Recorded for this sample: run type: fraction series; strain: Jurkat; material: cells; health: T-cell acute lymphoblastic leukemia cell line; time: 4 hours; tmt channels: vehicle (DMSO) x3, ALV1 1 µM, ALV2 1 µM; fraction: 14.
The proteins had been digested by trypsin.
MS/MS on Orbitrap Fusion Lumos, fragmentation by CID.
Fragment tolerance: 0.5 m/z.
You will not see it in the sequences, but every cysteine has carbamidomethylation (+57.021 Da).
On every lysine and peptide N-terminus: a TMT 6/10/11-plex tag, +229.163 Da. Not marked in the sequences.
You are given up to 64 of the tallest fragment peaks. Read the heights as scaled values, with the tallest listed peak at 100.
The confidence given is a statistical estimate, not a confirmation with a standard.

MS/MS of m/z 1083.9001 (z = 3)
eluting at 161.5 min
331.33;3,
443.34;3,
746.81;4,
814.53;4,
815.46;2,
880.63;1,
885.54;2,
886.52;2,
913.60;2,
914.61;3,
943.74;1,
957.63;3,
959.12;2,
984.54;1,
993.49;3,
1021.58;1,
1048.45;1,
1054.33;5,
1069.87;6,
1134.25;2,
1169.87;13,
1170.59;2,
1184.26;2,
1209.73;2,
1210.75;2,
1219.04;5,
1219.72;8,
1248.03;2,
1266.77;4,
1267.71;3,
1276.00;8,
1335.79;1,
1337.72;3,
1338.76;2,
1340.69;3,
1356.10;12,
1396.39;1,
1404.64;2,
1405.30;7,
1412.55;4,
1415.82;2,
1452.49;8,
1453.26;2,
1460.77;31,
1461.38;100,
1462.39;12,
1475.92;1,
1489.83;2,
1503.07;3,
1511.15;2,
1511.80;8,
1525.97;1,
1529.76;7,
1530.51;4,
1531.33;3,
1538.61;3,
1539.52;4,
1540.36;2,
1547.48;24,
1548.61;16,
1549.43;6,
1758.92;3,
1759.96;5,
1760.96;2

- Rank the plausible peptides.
  TPLCLVYCVRPGGPIAGPQVAGANENPGR
Certainty: secure, 99%
Alternatives: none found

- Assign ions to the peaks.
  b26++: 1461.38
b26-H2O++: 1452.49
b8-NH3: 1219.72
b18++: 1069.87
y13: 1266.77
b28++: 1538.61
y13 13C: 1267.71
b1: 331.33
y14: 1337.72
y4: 443.34
y19: 1758.92
b25++: 1404.64
y9: 885.54
b6: 913.60
y14 13C: 1338.76
y9 13C: 886.52
b9: 1335.79

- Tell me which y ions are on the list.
  y4, y9, y13, y14 and y19.

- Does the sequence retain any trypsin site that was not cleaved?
  It has none.

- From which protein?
  Protein KTI12 homolog (KTI12, Q96EK9), residues 100 to 128.